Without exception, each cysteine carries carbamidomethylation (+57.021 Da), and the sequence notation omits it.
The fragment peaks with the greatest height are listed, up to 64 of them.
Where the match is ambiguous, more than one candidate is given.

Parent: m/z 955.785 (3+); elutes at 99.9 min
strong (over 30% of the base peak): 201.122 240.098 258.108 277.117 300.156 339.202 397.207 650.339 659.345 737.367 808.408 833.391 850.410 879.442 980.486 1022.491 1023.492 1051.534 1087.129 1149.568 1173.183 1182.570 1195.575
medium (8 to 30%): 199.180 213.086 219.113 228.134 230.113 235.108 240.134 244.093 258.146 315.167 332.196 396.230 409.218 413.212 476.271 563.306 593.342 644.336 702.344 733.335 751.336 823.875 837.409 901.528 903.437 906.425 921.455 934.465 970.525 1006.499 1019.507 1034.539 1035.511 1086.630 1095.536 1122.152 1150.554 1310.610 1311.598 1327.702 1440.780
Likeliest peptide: unknown

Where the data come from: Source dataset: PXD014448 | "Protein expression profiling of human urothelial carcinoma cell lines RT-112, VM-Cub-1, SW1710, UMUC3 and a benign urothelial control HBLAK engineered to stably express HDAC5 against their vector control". Species sampled: Homo sapiens. Sample conditions: strain: RT-112; material: cultured cells; genotype: empty vector control; health: urothelial carcinoma; medium: DMEM GlutaMAX with 10% fetal calf serum. Protease for the digest: trypsin. These are HCD spectra acquired on Q Exactive.